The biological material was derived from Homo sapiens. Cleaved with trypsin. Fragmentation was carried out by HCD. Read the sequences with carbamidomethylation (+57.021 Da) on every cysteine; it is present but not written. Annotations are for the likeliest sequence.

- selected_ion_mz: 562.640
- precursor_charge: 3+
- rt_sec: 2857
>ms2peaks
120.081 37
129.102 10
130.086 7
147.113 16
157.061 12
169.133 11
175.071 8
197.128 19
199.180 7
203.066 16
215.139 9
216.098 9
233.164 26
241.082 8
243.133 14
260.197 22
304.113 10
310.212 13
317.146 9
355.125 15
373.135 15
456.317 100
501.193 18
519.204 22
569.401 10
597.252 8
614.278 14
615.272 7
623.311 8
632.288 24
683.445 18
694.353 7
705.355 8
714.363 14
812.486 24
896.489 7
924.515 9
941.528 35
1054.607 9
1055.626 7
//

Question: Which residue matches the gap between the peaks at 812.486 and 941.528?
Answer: With a residue mass of 129.043, glutamate (E) matches the gap of 129.042.

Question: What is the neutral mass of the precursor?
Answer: Using (m/z − 1.00728) × 3, the mass is 1684.898 Da.

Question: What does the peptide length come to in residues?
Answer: 15 residues in total.

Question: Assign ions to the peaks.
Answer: 456.32 = y4, 941.53 = y8, 632.29 = b6, 812.49 = y7, 519.20 = b5, 260.20 = y2, 197.13 = int PV, 501.19 = b5-H2O, 683.45 = y6, 203.07 = b2, 147.11 = y1, 373.14 = b4-H2O, 614.28 = b6-H2O, 243.13 = int LE, 310.21 = int IPV, 169.13 = int PV-CO, 304.11 = b3, 129.10 = y1-H2O, 569.40 = y5, 215.14 = int LE-CO, 216.10 = int SQ, 317.15 = int TSQ, 1054.61 = y9, 175.07 = a2, 130.09 = y1-NH3

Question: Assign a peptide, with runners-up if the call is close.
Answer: SDTSQILEENIPVLK [secure]